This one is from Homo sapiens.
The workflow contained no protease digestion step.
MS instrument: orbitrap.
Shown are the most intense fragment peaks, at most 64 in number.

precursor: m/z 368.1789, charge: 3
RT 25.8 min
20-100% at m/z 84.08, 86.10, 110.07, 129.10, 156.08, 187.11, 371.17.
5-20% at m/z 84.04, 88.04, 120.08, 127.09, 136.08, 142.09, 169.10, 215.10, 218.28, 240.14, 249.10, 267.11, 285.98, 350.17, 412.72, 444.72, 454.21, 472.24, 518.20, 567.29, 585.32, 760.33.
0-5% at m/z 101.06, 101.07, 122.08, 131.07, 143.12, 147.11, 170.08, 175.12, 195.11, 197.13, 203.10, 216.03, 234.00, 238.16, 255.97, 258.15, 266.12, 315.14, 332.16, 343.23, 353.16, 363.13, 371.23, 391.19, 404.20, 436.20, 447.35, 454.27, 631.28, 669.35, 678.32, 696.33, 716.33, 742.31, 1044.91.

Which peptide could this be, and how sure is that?
DVKEIM[Oxidation]SQH (0.99)

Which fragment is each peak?
y1 156.08
y3 371.17
y4 518.20
y5 631.28
y6 760.33
y7++ 444.72
b2 215.10
b4 472.24
b5 585.32
y2-H2O 266.12
y2-NH3 267.11
y3-H2O 353.16
y5-CH4SO 567.29
y6-CH4SO 696.33
y6-H2O 742.31
y7-CH4SO++ 412.72
y7-NH3++ 436.20
a1 88.04
a2 187.11
int KE-H2O 240.14
int KE 258.15
int M[Oxidation]SQ 363.13
int KEI 371.23
immonium E-H2O 84.04
immonium K-NH3 84.08
immonium L/I 86.10
immonium Q 101.07
immonium H 110.07

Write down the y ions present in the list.
y1, y3, y4, y5, y6 and y7.